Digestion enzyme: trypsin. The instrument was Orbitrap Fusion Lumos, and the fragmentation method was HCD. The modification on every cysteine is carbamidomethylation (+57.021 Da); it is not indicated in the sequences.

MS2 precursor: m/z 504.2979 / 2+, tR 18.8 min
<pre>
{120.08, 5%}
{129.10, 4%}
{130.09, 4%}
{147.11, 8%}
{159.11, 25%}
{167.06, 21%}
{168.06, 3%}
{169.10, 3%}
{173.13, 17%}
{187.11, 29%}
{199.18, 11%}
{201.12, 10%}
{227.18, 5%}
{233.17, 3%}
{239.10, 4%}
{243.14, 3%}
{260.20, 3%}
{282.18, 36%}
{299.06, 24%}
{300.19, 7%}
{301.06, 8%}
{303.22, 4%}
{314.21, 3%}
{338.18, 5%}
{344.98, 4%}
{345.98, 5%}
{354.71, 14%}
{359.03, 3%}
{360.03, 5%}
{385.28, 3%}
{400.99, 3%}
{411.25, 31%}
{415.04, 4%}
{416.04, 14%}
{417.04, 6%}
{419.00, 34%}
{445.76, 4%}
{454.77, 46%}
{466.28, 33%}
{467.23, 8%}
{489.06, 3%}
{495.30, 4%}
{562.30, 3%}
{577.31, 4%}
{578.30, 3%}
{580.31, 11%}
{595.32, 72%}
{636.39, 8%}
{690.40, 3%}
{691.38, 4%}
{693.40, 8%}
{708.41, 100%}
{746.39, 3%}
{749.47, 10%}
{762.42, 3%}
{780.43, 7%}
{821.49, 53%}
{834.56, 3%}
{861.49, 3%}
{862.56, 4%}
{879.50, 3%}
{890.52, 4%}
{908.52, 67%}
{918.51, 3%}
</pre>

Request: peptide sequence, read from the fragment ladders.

Precursor at m/z 504.2979 and 2+, hence neutral mass 1006.581 Da.

With water plus a proton (19.018) as the starting point, the y ladder from the C-terminus reads:
y1 147.11: +128.09 = K
y2 303.22: +156.11 = R
y3 466.28: +163.06 = Y
y4 595.32: +129.04 = E
y5 708.41: +113.09 = L/I
y6 821.49: +113.08 = L/I
y7 908.52: +87.03 = S
Last y ion to MH+: 99.07 = V

The b series is read from the N-terminus and starts from a proton (1.007):
b2 187.11: +186.10 = a gap that may be S + V (this step gives no order)
b3 300.19: +113.08 = L/I
b ion 861.49: +561.30 = a gap (residues unknown)
(MH+ - H2O) less the final b ion: 128.09 = K

The peptide VSLLEYRK is the match, with a theoretical mass of 1006.581 Da. Note that the steps do not separate L from I.

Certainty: 99%
Ion assignments:
129.10,y1-18
130.09,y1-17
147.11,y1
159.11,a2
169.10,b2-18
173.13,internal SL-28
187.11,b2
199.18,internal LL-28
201.12,internal SL
227.18,internal LL
243.14,internal LE
282.18,b3-18
300.19,b3
303.22,y2
314.21,internal SLL
354.71,y5^2
411.25,y6^2
445.76,y7-18^2
454.77,y7^2
466.28,y3
495.30,parent-18^2
562.30,internal LEYR
577.31,y4-18
578.30,y4-17
595.32,y4
690.40,y5-18
691.38,y5-17
708.41,y5
821.49,y6
861.49,b7
890.52,y7-18
908.52,y7